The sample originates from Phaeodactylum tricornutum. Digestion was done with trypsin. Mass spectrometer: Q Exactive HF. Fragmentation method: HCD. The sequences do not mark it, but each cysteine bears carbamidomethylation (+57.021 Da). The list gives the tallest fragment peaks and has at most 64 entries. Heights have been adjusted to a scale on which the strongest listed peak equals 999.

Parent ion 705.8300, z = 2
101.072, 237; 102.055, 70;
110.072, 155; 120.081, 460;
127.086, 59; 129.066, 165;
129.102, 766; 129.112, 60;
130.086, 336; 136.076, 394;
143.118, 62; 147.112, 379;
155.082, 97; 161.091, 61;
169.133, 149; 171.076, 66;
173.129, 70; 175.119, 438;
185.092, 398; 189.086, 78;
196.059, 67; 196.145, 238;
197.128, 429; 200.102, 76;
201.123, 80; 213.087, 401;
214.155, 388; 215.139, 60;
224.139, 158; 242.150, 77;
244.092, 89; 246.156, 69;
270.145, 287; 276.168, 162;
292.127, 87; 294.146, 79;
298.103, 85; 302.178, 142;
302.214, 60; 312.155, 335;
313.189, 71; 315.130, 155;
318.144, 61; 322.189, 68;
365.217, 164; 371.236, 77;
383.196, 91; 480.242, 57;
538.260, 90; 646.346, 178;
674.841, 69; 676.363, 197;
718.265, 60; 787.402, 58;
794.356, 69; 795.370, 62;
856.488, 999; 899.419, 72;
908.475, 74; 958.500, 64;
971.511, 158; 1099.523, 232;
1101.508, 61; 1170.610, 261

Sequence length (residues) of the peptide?
12 residues long.

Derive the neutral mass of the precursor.
1409.645 Da [(m/z − 1.00728) × 2].

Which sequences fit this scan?
DPVAEYQNEAFK, 0.99

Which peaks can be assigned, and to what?
147.11 (y(1)); 365.22 (y(3)); 899.42 (y(7)); 1099.52 (y(9)); 213.09 (b(2)); 312.16 (b(3)); 383.20 (b(4)); 129.10 (y(1)-H2O); 130.09 (y(1)-NH3); 276.17 (y(2)-H2O); 294.15 (b(3)-H2O); 185.09 (a(2)); 315.13 (int(NEA)); 101.07 (imm Q); 102.06 (imm E); 120.08 (imm F); 136.08 (imm Y)
Apparently also in the isolation window: QIAQDPLSSTPVR/2 at m/z 706.38, with 175.12 (y(1)); 242.15 (b(2)); 313.19 (b(3)); 856.49 (y(8)); 971.51 (y(9)); 1170.61 (y(11))